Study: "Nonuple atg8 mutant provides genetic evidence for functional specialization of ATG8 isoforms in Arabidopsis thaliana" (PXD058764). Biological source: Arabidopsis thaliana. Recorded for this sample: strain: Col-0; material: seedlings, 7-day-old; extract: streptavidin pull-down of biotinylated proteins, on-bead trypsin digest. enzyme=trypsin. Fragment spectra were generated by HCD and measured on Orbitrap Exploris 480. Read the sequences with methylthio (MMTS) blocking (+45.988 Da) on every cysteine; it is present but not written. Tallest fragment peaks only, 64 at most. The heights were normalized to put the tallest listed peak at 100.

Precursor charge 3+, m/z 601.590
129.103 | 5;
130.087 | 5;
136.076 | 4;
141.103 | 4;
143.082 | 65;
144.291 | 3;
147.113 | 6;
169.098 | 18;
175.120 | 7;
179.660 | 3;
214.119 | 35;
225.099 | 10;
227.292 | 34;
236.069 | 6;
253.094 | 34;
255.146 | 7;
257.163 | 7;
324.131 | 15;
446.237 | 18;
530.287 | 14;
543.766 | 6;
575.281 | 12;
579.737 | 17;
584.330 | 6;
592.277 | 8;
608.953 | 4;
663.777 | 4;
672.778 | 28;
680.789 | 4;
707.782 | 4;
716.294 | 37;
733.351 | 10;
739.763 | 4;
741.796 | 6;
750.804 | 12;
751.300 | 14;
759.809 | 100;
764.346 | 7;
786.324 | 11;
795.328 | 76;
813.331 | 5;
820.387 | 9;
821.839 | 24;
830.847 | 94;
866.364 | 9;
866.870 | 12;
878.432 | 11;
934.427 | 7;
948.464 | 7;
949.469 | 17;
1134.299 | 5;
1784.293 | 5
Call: AAAASSWSDNSGTESSPR and a sodium ion in place of a proton (+21.982 Da), position not fixed by the fragments (confidence 90%)
Precursor neutral mass: 1801.748 Da
Assigned peaks: y_1 = 175.120, y_4 = 446.237, y_5 = 575.281, y_7 = 733.351, y_8 = 820.387, y_9 = 934.427, y_11^2 = 579.737, y_12^2 = 672.778, y_13^2 = 716.294, y_14^2 = 759.809, y_15^2 = 795.328, y_16^2 = 830.847, y_17^2 = 866.364, b_2 = 143.082, b_3 = 214.119, y_2-17 = 255.146, y_12-18^2 = 663.777, y_13-17^2 = 707.782, y_14-18^2 = 750.804, y_14-17^2 = 751.300, y_15-18^2 = 786.324, y_16-18^2 = 821.839, y_17^2 13C = 866.870